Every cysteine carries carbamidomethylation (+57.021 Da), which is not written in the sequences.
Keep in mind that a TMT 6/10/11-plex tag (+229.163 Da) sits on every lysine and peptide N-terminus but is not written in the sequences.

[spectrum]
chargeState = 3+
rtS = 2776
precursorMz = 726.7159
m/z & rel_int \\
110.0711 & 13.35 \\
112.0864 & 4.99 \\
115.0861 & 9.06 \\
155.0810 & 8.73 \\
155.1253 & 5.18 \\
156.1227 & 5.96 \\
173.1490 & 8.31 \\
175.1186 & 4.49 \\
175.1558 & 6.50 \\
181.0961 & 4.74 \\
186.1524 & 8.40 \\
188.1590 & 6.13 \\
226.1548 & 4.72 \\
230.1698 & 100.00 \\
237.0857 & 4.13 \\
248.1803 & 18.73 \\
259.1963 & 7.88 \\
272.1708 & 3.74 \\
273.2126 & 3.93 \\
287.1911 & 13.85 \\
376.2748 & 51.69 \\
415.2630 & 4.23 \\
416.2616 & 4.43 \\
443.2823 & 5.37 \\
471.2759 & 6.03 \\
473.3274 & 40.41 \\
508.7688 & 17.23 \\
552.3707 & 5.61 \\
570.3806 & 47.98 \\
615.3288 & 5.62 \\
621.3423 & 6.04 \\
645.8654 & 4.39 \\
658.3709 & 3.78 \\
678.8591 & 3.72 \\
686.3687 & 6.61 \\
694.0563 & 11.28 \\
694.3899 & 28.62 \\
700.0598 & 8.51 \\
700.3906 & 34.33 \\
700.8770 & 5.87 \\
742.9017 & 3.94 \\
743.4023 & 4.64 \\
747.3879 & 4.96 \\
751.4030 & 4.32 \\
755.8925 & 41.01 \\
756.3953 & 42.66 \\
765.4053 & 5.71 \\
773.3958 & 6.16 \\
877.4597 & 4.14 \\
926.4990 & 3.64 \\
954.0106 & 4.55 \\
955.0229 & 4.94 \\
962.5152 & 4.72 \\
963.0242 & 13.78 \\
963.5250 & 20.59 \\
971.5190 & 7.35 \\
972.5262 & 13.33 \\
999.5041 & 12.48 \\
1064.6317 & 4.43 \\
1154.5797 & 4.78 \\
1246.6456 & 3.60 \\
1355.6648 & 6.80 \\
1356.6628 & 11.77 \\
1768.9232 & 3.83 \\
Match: GPSGSASSRPGVSAT[+79.9663]PPK
Certainty: 98%
Chemical formula: C84[13C]8H155N24[15N]2O32P
Matched intensity: 56%
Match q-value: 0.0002
Protein match: Microtubule-associated protein 1S (MAP1S, Q66K74)
Position in protein: 927-944
Observed mass: 2177.126 Da
Peak labels: y1 376.2748 | y2 473.3274 | y3 570.3806 | b1 287.1911 | b3 471.2759 | b5 615.3288 | b6 686.3687 | b7 773.3958 | b9++ 508.7688 | b13++ 678.8591 | y3-H2O 552.3707 | y9-H3PO4 1064.6317 | b9-NH3 999.5041 | b15-H3PO4++ 755.8925 | a1 259.1963 | a3 443.2823 | a6 658.3709 | precursor-H3PO4+++ 694.0563 | imm R-NH3 112.0864 | whole tag 230.1698 | b15-H3PO4++ M+1 756.3953

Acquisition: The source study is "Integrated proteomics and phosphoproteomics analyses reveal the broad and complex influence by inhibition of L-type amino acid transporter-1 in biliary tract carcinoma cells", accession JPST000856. The material is from Homo sapiens. Sample details: strain: HuCCT1; material: biliary tract cancer cells; extract: IMAC phosphopeptide enrichment. The proteins underwent trypsin digestion. Instrument: Q Exactive.